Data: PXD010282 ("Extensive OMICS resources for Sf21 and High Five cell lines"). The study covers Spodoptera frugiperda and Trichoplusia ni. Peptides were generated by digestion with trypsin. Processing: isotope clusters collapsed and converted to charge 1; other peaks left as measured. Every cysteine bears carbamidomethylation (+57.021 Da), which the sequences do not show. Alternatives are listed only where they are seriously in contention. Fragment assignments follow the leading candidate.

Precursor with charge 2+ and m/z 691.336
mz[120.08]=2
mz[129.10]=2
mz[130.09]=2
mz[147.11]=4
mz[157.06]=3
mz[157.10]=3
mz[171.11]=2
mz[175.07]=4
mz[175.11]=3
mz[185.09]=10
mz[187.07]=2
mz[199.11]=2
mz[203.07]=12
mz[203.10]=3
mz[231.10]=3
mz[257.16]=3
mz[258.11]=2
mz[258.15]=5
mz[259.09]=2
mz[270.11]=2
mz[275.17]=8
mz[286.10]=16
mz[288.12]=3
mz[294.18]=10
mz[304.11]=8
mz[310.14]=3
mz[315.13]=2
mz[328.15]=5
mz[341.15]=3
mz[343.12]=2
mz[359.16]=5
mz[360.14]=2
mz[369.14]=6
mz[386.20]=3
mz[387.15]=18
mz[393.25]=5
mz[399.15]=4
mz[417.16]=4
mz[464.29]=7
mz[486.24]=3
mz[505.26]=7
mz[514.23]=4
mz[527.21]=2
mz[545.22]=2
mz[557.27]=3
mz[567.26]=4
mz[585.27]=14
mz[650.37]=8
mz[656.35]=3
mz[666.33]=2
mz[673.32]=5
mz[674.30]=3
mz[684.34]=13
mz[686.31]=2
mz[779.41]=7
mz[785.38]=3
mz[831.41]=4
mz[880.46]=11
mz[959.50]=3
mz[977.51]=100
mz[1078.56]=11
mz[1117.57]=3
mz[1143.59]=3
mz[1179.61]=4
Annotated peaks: 147.11 [y_1]; 294.18 [y_2]; 393.25 [y_3]; 464.29 [y_4]; 650.37 [y_5]; 779.41 [y_6]; 880.46 [y_7]; 977.51 [y_8]; 1078.56 [y_9]; 1179.61 [y_10]; 203.07 [b_2]; 304.11 [b_3]; 129.10 [y_1-H2O]; 130.09 [y_1-NH3]; 959.50 [y_8-H2O]; 286.10 [b_3-H2O]; 387.15 [b_4-H2O]; 175.07 [a_2]; 171.11 [int(AV)]; 175.11 [int(TT-CO)]; 185.09 [int(TT-H2O)]; 199.11 [int(TP)]; 203.10 [int(TT)]; 231.10 [int(TE)]; 310.14 [int(PTE-H2O)]; 328.15 [int(PTE)]; 486.24 [int(EWAV)]; 514.23 [int(PTEW)]; 585.27 [int(PTEWA)]; 684.34 [int(PTEWAV)]; 120.08 [imm(F)]
Top hit: SDTTPTEWAVFK
Match confidence: 99%
Next best: none in contention
Calculated monoisotopic mass: 1380.6561 Da | Matched intensity: 73% | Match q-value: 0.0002 | Observed mass: 1380.657 Da | Order taken from the database: S1-D2